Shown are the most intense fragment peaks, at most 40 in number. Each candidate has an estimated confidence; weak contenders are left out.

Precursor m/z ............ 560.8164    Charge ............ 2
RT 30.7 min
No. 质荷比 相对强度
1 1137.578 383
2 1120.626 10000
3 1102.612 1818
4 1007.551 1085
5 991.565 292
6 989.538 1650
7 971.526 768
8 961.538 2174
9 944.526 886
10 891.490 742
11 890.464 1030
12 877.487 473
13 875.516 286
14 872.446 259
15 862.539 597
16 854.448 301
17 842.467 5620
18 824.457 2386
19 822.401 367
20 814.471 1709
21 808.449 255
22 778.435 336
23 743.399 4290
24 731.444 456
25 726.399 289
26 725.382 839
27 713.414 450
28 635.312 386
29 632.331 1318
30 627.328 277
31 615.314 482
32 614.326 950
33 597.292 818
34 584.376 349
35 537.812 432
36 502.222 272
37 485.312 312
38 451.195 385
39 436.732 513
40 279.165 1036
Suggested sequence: EESRIKVFL - firm
Share of listed intensity explained: 70% | Cleavages seen: 7 of 8 | Protein match: Ribosomal RNA processing protein 1 homolog B (RRP1B, Q14684) | Precursor neutral mass: 1119.618 Da | Order not fixed by the main ion series: S3-R4
Ion assignments: prec 1120.626; b7 842.467; b6 743.399; b7-H2O 824.457; a8 961.538; a7 814.471; b8 989.538; y2 279.165; b6-H2O 725.382; b5-H2O 597.292; b8-H2O 971.526; y7 862.539; b5 615.314; int SRIK 485.312; y8 991.565; b4 502.222

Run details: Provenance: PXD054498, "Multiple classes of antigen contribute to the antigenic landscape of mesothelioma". This one is from Homo sapiens. Sample details: material: pleural effusion cells; clinical group: epithelioid malignant pleural mesothelioma; extract: HLA class I peptides (W6/32 immunoprecipitation). Was there a digestion step? No, the peptides were measured without protease treatment. Mass spectrometer used: Bruker Daltonics timsTOF series.